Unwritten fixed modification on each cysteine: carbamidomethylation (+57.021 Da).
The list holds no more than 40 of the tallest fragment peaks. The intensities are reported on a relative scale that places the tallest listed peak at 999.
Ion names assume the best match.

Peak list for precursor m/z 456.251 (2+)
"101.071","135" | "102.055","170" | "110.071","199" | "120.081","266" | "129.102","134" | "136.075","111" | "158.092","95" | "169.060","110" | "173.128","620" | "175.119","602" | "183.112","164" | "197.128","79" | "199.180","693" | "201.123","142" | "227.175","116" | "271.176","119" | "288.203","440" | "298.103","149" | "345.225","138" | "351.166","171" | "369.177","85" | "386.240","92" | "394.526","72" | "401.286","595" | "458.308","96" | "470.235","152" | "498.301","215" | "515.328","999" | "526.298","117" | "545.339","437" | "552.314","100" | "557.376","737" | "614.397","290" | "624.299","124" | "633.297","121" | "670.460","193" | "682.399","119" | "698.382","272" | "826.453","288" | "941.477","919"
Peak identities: imm Q at 101.071, imm E at 102.055, y1-NH3 at 158.092, b2 at 169.060, y1 at 175.119, y2-NH3 at 271.176, y2 at 288.203, b3 at 298.103, y3 at 401.286, y4-NH3 at 498.301, y4 at 515.328, y5 at 614.397, b6 at 624.299
Ranking:
1) (pyro)-QGEVNLIR: confident, 99%
Modified residues: cyclisation to pyroglutamate on the N-terminus
Molecular formula: C39H66N12O13
Calculated monoisotopic mass: 910.4872 Da
Cleavages seen: 6 of 7
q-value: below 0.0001
Protein match: Dimethylargininase (A0A5K4F1Q9)
Residues: 96-103
Taxon: Schistosoma mansoni
Residues the ladder does not order: Q1-G2
Another precursor seems to contribute: KGLSPSQIGVILR (3+, m/z 456.62): b4 at 386.240, y5 at 557.376, y6 at 670.460, b7 at 698.382

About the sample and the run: The sample was sourced from Schistosoma mansoni. Sample details: material: esophageal fragment of adult worm; time: adult, 45 days after mouse infection. Proteolysis was carried out with trypsin. MS instrument: Q Exactive HF.